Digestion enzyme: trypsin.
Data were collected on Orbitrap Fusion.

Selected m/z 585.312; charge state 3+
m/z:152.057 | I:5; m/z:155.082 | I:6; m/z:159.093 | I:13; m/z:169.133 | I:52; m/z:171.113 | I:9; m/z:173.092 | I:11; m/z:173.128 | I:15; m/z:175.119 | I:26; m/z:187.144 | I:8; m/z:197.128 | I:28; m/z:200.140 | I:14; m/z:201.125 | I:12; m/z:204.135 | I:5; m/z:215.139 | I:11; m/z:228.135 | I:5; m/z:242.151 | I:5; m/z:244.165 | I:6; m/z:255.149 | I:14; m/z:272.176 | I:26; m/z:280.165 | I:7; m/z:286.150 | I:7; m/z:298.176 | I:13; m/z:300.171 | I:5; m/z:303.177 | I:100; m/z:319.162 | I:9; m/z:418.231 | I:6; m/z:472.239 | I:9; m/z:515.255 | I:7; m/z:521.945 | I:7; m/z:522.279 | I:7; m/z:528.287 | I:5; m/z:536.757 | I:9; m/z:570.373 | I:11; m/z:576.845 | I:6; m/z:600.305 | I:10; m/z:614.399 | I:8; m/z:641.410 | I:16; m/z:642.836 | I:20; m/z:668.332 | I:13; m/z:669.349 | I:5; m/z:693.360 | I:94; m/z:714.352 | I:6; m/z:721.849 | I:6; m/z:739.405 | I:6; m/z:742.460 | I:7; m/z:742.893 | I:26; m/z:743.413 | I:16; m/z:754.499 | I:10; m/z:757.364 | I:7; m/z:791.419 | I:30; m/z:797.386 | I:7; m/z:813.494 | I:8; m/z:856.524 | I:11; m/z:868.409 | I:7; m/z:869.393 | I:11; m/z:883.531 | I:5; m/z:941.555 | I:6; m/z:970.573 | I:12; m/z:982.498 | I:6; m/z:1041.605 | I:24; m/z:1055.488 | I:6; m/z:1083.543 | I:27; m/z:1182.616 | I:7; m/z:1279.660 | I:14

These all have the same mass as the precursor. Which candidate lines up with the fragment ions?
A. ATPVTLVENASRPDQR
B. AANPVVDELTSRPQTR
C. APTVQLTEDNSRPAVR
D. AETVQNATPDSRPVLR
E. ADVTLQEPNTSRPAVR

A; ATPVTLVENASRPDQR.

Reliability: 99%
Explained peaks: b2-H2O = 155.082 | b2 = 173.092 | y1 = 175.119 | a3 = 242.151 | internal-TPV-H2O = 280.165 | y2-NH3 = 286.150 | internal-TPV = 298.176 | y2 = 303.177 | y8(2+) = 472.239 | y4 = 515.255 | y9(2+) = 536.757 | y11(2+) = 642.836 | y12(2+) = 693.360 | y13(2+) = 742.893 | y14(2+) = 791.419 | y9-NH3 = 1055.488